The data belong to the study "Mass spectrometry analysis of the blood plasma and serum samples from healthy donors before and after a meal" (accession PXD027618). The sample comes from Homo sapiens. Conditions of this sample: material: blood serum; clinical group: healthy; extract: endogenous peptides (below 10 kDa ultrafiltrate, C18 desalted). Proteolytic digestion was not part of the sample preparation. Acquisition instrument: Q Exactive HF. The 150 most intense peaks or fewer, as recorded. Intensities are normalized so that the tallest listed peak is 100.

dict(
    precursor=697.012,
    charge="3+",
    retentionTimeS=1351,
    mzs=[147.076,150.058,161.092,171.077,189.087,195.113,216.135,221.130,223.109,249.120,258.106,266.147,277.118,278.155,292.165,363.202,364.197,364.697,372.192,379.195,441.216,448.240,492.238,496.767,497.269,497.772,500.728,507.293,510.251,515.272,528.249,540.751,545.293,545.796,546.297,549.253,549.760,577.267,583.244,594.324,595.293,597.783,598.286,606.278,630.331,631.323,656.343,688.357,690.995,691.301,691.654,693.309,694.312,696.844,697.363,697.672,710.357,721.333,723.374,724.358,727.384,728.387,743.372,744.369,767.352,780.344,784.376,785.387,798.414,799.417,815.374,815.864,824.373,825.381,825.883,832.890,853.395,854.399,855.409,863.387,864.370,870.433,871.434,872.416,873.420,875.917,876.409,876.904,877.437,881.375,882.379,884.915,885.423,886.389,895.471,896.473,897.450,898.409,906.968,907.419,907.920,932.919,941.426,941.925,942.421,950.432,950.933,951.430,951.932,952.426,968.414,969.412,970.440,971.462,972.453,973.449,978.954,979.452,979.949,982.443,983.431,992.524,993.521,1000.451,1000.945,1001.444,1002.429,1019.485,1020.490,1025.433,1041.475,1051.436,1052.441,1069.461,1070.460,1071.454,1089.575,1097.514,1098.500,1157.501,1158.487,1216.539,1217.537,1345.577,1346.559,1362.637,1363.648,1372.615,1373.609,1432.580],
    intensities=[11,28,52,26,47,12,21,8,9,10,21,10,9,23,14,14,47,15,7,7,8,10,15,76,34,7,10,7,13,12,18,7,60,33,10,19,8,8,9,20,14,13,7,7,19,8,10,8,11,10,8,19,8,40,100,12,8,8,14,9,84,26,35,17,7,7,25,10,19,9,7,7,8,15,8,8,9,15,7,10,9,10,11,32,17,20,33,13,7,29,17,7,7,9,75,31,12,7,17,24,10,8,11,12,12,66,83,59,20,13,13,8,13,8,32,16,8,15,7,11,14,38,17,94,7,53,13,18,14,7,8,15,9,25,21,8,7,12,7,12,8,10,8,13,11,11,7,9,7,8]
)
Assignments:
ion	m/z
y1 +Q	147.076
y6	630.331
y7 +P	727.384
y7^2	364.197
y8 +A	798.414
y9 +P	895.471
y9^2	448.240
y10 +P	992.524
y10^2	496.767
y11 +P	1089.575
y11^2	545.293
b4	515.272
b7 +PGD	784.376
b9 +SE	1000.451
b9^2	500.728
b10 +P	1097.514
b10^2	549.253
b11^2 +P	597.783
b13 +PA	1362.637
y7-NH3	710.357
b5-NH3	595.293
b7-NH3	767.352
b8-H2O	853.395
b9-H2O	982.443
b9-NH3	983.431
a9	972.453
int. PPA	266.147
int. PPP	292.165
int. PPPA	363.202
y7^2+i	364.697
y10^2+i	497.269
y10^2+2i	497.772
y11^2+i	545.796
y11^2+2i	546.297
b11^2+i	598.286
y7+i	728.387
y8+i	799.417
y9+i	896.473
a9+i	973.449
y10+i	993.521
b13+i	1363.648
Possible identities:
1. NPFRPGDSEPPPAPGAQRAQ - 0.90
Formula: C90H137N29O29
Theoretical neutral mass: 2088.0137 Da
Cleavages seen: 9 of 19
From protein: Zyxin (ZYX, Q15942)
Protein positions: 37-56
Protein's organism: Homo sapiens
Neutral mass: 2088.014 Da
Probably mixed in: STSYNRGDSTFESKSYKM, charge 3, m/z 696.65; its peaks: y1 150.058, b2 189.087, y2 278.155, y3 441.216, y4 528.249, y5 656.343, y6 743.372, y7 872.416, b8 881.375, y8 1019.485